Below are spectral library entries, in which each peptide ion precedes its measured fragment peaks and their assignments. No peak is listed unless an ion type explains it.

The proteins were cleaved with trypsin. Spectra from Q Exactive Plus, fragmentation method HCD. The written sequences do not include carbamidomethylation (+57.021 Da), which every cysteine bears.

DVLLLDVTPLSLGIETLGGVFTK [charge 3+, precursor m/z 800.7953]
102.055|5 immonium E
120.081|38 immonium F
129.102|27 y1-H2O+
130.086|10 y1-NH3+
143.118|15 internal LG-CO
147.113|22 y1+
171.113|14 internal LG
173.129|8 internal VT-CO
183.113|5 internal VT-H2O
183.149|25 internal PL-CO
185.165|6 internal VL-CO
187.108|54 a2+
187.144|8 internal TL-CO
199.107|7 internal TP
199.181|19 internal LL-CO
201.123|44 internal VT
211.144|17 internal PL
213.160|7 internal VL
214.119|8 internal GGV
215.103|83 b2+
215.139|9 internal TL
227.175|22 internal LL
228.133|5 internal LGG
229.118|54 internal LD
230.150|7 y2-H2O+
243.134|11 internal IE
248.161|29 y2+
280.166|21 internal VTP-H2O
298.141|5 internal DVT-H2O
298.177|19 internal VTP
300.191|4 a3+
312.192|4 internal TPL
316.152|8 internal DVT
328.187|100 b3+
342.202|51 internal LLD
395.229|28 y3+
399.223|4 internal TPLS
413.277|7 a4+
429.232|10 internal LDVT
441.270|37 b4+
455.287|20 internal LLLD
468.284|7 internal PLSLG
494.299|6 y4+
526.361|6 a5+
551.317|18 y5+
554.355|11 b5+
608.340|44 y6+
669.378|10 b6+
721.422|12 y7+
766.441|5 y15++
768.451|6 b7+
822.473|20 y8+
851.492|4 b8-H2O+
869.494|5 b8+
951.514|24 y9+
1121.625|17 y11+
1234.696|5 y12+
1531.857|8 y15+
Conf.: near certain

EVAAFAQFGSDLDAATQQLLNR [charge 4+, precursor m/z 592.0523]
101.071|20 immonium Q
102.055|4 a1+
120.081|100 immonium F
143.118|8 internal VA-CO
159.077|3 internal DA-CO
171.113|5 internal VA
175.119|18 y1+
187.071|6 internal DA
191.117|6 internal AF-CO
200.103|6 internal AQ
201.123|23 a2+
205.098|5 internal FG
211.107|5 b2-H2O+
212.103|3 internal TQ-H2O
219.113|7 internal AF
229.117|16 b2+
230.113|5 internal TQ
242.076|3 internal GSD-H2O
242.150|4 internal QL
260.088|5 internal GSD
272.135|5 y2-NH3+
276.135|4 internal QF
282.144|20 b3-H2O+
289.161|15 y2+
290.151|6 internal AAF
300.155|8 b3+
344.145|4 internal DLD
347.170|5 internal FAQ
353.181|22 b4-H2O+
358.171|4 internal TQQ
361.188|5 internal AAFA
371.191|6 b4+
402.246|23 y3+
431.179|4 internal SDLD
500.247|5 b5-H2O+
515.333|18 y4+
518.260|10 b5+
571.286|8 b6-H2O+
589.301|5 b6+
626.364|5 y5-NH3+
643.386|24 y5+
754.418|4 y6-NH3+
771.444|11 y6+
872.494|17 y7+
943.530|11 y8+
1014.564|7 y9+
Conf.: near certain